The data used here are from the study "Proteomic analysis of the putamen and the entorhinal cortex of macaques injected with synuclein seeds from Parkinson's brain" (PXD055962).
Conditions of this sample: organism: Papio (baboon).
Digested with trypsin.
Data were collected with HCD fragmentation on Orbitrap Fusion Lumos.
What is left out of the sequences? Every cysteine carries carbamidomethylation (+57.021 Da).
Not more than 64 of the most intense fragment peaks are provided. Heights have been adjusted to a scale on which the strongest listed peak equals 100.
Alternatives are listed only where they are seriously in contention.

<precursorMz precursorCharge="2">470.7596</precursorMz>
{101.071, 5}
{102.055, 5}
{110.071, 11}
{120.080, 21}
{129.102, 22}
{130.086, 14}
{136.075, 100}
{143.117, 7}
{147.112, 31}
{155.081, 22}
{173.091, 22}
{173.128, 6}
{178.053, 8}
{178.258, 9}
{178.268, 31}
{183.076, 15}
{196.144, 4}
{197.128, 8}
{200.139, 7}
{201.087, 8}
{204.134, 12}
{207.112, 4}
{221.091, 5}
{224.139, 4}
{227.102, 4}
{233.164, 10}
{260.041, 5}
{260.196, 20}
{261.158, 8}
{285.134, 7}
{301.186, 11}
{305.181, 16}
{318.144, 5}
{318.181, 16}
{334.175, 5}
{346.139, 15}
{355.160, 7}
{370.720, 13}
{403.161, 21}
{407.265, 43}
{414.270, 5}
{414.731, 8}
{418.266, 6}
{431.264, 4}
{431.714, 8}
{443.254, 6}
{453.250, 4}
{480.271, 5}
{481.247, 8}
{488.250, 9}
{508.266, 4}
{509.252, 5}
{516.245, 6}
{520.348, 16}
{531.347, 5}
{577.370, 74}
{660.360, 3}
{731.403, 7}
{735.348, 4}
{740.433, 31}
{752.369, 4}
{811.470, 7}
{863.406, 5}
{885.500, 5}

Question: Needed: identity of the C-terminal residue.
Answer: K, that is, lysine.

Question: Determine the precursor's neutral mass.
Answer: The neutral mass is 939.505 Da, from (m/z − 1.00728) × 2.

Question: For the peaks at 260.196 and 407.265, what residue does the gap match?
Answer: Here the gap is 147.069, a match for phenylalanine (F) with its residue mass of 147.068.

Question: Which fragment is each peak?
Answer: 136.075 (imm Y), 577.370 (y5), 407.265 (y3), 147.112 (y1), 740.433 (y6), 129.102 (y1-H2O), 173.091 (a2), 120.080 (imm F), 403.161 (b4-H2O), 260.196 (y2), 318.181 (internal-GIF), 520.348 (y4), 346.139 (b3-H2O), 183.076 (b2-H2O), 130.086 (y1-NH3), 370.720 (y6^2), 233.164 (internal-IF-CO), 201.087 (b2), 261.158 (internal-IF), 481.247 (internal-YGIF), 811.470 (y7), 516.245 (b5-H2O), 102.055 (a1), 334.175 (internal-YGI), 221.091 (internal-YG), 431.264 (internal-GIFL)

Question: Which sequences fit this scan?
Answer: EAYGIFLK [99%]
Probably co-isolated: QLFHPEQLITGK/3 at m/z 470.93, with 204.134 (y2), 305.181 (y3), 418.266 (y4), 531.347 (y5), 752.369 (b6), 885.500 (y8)